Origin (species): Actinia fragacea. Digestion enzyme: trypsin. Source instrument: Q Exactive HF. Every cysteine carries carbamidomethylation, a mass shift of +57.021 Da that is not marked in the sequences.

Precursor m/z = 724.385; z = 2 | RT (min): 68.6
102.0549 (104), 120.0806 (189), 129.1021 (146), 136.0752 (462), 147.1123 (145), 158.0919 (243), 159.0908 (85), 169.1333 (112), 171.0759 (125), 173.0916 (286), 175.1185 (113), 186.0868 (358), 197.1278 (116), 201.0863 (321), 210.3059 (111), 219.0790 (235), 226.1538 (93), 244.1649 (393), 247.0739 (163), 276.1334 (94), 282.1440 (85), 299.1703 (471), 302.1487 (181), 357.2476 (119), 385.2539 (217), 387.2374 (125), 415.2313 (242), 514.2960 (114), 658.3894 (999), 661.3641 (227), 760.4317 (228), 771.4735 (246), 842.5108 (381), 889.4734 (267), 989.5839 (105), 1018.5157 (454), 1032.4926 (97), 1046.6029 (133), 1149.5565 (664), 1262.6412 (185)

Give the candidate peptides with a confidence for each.
AESNGFALPGFLPK
Estimated probability: 0.99

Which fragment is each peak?
- y1+ +K, 147.1123
- y2+ +P, 244.1649
- y3+ +L, 357.2476
- y6+ +PGF, 658.3894
- y7+ +L, 771.4735
- y8+ +A, 842.5108
- y9+ +F, 989.5839
- y10+ +G, 1046.6029
- b2+ +AE, 201.0863
- y1-H2O+, 129.1021
- y2-H2O+, 226.1538
- a2+, 173.0916
- internal GFA, 276.1334
- internal PGF, 302.1487
- internal LPGF, 415.2313
- immonium E, 102.0549
- immonium F, 120.0806
Likely interfering peptide: NALMEEVFEPIR (2+), giving y1+ 175.1185, b2+ 186.0868, b3+ 299.1703, y3+ 385.2539, y4+ 514.2960, y5+ 661.3641, y6+ 760.4317, y7+ 889.4734, y8+ 1018.5157, y9+ 1149.5565, y10+ 1262.6412